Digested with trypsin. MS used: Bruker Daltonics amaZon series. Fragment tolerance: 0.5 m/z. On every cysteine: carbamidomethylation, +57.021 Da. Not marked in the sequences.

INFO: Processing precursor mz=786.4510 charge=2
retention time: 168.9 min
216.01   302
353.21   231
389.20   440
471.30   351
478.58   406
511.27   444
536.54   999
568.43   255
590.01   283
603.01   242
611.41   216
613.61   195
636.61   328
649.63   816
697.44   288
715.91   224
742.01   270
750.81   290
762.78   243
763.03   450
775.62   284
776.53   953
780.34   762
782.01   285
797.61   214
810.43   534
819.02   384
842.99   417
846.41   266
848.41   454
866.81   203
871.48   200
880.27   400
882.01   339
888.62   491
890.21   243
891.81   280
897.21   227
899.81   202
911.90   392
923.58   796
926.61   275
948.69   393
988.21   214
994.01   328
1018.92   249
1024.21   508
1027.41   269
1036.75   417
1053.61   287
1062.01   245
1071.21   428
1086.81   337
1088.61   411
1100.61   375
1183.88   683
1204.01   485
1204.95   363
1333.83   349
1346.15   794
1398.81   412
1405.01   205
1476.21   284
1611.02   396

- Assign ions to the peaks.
  389.20 -> y(3)+; 511.27 -> b(6)+; 536.54 -> y(4)+; 568.43 -> b(7)+; 649.63 -> y(5)+; 697.44 -> b(8)+; 762.78 -> y(6)+; 810.43 -> b(9)+; 923.58 -> b(10)+; 1018.92 -> b(11)-H2O+; 1036.75 -> b(11)+; 1062.01 -> y(9)+; 1183.88 -> b(12)+; 1204.01 -> y(11)+; 1204.95 -> y(11)+ 13C

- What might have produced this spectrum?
  APTVAAGELLLFLEK (confidence 0.99)

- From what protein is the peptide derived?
  LAO/AO transport system ATPase (argK, A0A975B600), residues 311 to 325.

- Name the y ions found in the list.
  y3, y4, y5, y6, y9 and y11.

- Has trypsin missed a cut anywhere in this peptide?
  There are none.